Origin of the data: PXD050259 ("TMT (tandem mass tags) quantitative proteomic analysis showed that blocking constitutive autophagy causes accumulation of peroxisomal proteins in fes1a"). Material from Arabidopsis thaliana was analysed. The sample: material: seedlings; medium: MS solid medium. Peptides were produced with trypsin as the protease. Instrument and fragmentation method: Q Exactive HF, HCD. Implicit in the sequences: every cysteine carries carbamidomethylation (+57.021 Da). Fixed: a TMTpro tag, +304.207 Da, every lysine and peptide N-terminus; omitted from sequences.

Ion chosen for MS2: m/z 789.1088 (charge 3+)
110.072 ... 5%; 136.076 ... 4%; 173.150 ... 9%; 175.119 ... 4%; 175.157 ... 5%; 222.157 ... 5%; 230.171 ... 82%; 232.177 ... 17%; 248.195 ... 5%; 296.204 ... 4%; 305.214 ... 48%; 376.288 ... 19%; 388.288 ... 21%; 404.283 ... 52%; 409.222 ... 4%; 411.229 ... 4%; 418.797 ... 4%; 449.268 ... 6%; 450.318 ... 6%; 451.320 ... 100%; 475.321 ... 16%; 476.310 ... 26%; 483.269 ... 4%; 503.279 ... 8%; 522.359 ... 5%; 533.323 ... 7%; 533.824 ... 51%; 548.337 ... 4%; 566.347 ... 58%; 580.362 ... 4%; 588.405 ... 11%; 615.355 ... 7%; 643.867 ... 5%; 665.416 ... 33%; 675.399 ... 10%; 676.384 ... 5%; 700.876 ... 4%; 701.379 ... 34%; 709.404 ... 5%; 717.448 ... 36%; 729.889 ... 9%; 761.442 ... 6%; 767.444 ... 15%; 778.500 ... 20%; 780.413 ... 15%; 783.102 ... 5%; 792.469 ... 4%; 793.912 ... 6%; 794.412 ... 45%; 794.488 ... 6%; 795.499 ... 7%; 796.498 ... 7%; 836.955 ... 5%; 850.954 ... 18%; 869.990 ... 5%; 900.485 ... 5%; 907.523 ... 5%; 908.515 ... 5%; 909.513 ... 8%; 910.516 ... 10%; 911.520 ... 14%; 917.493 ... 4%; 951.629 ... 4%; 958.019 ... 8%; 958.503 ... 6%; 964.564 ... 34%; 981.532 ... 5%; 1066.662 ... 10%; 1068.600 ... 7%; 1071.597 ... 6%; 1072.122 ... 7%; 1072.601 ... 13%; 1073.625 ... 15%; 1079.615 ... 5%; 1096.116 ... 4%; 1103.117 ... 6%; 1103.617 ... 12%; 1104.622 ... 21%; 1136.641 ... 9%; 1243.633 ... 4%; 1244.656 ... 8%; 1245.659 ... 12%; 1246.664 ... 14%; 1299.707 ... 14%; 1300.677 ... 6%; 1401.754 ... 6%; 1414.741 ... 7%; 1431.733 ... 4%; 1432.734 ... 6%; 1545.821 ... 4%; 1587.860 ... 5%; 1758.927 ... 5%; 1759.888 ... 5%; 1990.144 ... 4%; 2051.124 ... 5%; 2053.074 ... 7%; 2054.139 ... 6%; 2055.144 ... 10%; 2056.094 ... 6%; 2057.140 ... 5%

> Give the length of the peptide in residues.
Number of residues: 13.

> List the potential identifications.
VKDDYGDGELVDK
Confidence: 0.99

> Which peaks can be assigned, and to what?
imm(Y) 136.08; tag ion 305.21; a1 376.29; b1 404.28; b2 2+ 418.80; y1 451.32; b3 2+ 476.31; b4 2+ 533.82; y2-H2O 548.34; y2 566.35; b5 2+ 615.36; b6 2+ 643.87; y3 665.42; b7 2+ 701.38; b8 2+ 729.89; y4 778.50; parent-H2O 3+ 783.10; b9 2+ 794.41; b10 2+ 850.95; b11 2+ 900.49; y6 964.56; b7 1401.75

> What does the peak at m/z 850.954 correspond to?
The peak at m/z 850.954 is b10 2+: the first 10 residues (VKDDYGDGEL), charge 2+.

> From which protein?
6-phosphogluconate dehydrogenase, decarboxylating 3, chloroplastic (PGD3, Q9FFR3), residues 246 to 258 (not unique: other genes encoding it, 2).

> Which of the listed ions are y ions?
y1, y2, y3, y4 and y6.

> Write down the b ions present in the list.
b1, b2, b3, b4, b5, b6, b7, b8, b9, b10 and b11.